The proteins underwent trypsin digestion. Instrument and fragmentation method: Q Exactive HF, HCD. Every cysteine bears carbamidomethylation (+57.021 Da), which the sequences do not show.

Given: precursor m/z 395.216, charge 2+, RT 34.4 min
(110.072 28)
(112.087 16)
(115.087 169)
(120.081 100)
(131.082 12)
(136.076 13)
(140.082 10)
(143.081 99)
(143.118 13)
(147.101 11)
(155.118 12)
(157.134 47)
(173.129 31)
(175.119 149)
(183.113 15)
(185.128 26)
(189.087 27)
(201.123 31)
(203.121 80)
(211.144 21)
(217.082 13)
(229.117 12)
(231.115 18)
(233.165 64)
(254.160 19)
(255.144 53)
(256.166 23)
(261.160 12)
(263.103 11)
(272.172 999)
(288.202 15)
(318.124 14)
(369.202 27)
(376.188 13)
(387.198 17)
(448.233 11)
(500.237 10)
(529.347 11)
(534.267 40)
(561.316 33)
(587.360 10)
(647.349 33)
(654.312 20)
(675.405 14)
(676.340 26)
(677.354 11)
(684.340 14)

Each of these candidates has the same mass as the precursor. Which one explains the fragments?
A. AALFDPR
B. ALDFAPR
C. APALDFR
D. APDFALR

A
The matched b and y ions number 7 for A, 3 for B, 1 for C and 2 for D.

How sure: 0.99
Ion assignments: y1 175.119, y2 272.172, y3 387.198, y4 534.267, y5 647.349, b2 143.081, b3 256.166, y2-H2O 254.160, y2-NH3 255.144, a2 115.087, AL-CO internal 157.134, AL internal 185.128, LF-CO internal 233.165, LF internal 261.160, FD internal 263.103, LFD internal 376.188, imm R-NH3 112.087, imm F 120.081